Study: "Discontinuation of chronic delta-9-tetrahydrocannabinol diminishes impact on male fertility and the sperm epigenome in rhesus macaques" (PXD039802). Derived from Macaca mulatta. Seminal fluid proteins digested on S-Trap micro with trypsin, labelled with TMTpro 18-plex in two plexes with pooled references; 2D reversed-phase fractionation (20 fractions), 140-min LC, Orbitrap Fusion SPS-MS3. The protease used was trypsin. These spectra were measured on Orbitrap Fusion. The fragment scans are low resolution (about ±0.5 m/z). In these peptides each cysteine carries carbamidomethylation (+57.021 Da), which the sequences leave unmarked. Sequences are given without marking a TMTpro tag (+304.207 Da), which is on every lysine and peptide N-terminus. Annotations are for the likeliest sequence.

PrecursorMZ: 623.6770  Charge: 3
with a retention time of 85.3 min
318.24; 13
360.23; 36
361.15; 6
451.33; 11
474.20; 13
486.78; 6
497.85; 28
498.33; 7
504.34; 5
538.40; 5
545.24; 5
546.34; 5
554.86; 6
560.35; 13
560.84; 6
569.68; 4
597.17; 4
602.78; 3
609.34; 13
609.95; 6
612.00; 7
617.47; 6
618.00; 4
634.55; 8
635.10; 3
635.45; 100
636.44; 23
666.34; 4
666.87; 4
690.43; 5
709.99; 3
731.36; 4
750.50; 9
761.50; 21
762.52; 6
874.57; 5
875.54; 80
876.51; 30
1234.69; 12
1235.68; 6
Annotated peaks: y3(2+) (318.24), y1 (451.33), b6(2+) (486.78), y6(2+) (497.85), b2 (504.34), y2 (538.40), y7(2+) (554.86), b7(2+) (560.35), y3-H2O (617.47), y3 (635.45), y3 M+1 (636.44), b9(2+) (666.34), b3 (690.43), b10(2+) (709.99), y4 (750.50), b4 (761.50), b4 M+1 (762.52), b5 (875.54), b5 M+1 (876.51), b8 (1234.69), b8 M+1 (1235.68)
Peptide candidates:
1. AQWANPFDPSK, 0.99
Modifications: only the fixed ones | Calculated monoisotopic mass: 1868.0078 Da | Observed mass: 1868.009 Da